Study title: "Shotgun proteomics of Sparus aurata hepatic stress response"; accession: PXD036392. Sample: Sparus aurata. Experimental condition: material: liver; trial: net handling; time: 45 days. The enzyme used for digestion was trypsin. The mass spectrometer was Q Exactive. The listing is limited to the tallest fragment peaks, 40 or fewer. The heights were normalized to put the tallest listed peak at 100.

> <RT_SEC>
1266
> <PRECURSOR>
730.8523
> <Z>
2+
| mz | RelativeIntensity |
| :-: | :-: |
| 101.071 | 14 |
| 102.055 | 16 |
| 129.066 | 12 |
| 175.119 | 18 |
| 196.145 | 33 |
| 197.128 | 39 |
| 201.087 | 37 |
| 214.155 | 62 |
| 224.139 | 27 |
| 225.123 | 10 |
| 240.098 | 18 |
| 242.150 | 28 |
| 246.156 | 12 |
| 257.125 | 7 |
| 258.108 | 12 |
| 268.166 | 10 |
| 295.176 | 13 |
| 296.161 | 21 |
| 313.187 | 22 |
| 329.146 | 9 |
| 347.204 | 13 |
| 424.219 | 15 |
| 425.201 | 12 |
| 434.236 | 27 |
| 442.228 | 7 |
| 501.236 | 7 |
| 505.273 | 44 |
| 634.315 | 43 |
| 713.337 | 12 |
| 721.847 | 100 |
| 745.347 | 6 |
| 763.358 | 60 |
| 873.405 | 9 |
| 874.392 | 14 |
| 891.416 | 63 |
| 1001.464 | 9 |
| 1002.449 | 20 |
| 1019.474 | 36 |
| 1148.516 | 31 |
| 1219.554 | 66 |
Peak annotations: 175.119 = y1 +R | 246.156 = y2 +A | 347.204 = y3 +T | 434.236 = y4 +S | 505.273 = y5 +A | 634.315 = y6 +E | 763.358 = y7 +E | 891.416 = y8 +Q | 1019.474 = y9 +Q | 1148.516 = y10 +E | 1219.554 = y11 +A | 242.150 = b2 +QL | 313.187 = b3 +A | 442.228 = b4 +E | 745.347 = y7-H2O | 873.405 = y8-H2O | 874.392 = y8-NH3 | 1001.464 = y9-H2O | 1002.449 = y9-NH3 | 501.236 = y9-H2O++ | 224.139 = b2-H2O | 225.123 = b2-NH3 | 295.176 = b3-H2O | 296.161 = b3-NH3 | 424.219 = b4-H2O | 425.201 = b4-NH3 | 101.071 = a1 | 214.155 = a2 | 721.847 = precursor-H2O++ | 201.087 = internal AE | 240.098 = internal EQ-H2O | 257.125 = internal QQ | 258.108 = internal EQ | 329.146 = internal AEQ | 102.055 = E immonium
Likeliest peptide: QLAEQQEEASTAR
Conf.: very strong, 99%
Chemical formula: C58H97N19O25
Intensity explained: 90%
Protein: Ribosome binding protein 1a (RRBP1, A0A671YV38)
Species: Sparus aurata
Neutral mass: 1459.690 Da
Order not shown by the fragments: Q1-L2